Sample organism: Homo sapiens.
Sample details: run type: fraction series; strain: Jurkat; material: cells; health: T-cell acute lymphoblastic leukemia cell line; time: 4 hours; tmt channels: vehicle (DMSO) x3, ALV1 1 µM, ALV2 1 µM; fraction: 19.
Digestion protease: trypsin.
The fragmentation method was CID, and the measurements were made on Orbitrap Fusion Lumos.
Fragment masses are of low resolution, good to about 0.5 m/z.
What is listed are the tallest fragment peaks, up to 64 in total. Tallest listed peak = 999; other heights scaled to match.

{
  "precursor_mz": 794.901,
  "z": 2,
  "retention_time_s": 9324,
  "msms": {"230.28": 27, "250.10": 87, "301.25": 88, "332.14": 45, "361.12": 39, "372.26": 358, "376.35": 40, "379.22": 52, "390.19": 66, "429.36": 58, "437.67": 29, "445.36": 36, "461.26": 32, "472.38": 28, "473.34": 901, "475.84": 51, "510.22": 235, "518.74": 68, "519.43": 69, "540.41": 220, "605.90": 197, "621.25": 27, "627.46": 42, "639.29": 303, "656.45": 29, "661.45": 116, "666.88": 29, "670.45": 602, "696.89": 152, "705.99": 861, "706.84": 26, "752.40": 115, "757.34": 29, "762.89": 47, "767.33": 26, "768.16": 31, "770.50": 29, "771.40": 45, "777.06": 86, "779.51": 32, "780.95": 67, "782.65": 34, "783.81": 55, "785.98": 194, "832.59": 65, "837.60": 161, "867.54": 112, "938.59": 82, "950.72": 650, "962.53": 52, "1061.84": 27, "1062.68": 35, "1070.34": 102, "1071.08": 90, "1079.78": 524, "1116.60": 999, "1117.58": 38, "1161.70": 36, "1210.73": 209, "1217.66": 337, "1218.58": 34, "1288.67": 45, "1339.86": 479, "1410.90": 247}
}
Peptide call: (+229.16)-AATPGPLLEMEAC(+57.02)
Confidence in the match: very high, 99%
Modified residues: a TMT 6/10/11-plex tag on the N-terminus and carbamidomethylation on C13; Molecular formula: C65[13C]4H114N15[15N]O22S2; Monoisotopic mass: 1587.7840 Da; Matched intensity: 63%; Bond coverage: 10 of 12; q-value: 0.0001; Observed mass: 1587.787 Da; Order not fixed by the main ion series: P4-G5, P6-L7
Assigned peaks: y2 (250.10) | b1 (301.25) | y3-H2O (361.12) | b2 (372.26) | y3 (379.22) | a3 (445.36) | b3 (473.34) | y4 (510.22) | y5-H2O (621.25) | b5 (627.46) | y5 (639.29) | y6 (752.40) | precursor-H2O++ (785.98) | b7 (837.60) | b8 (950.72) | y8 (962.53) | b9-H2O (1061.84) | b9-NH3 (1062.68) | b9 (1079.78) | y10 (1116.60) | y10 M+1 (1117.58) | b10 (1210.73) | y11 (1217.66) | y11 M+1 (1218.58) | y12 (1288.67) | b11 (1339.86) | b12 (1410.90)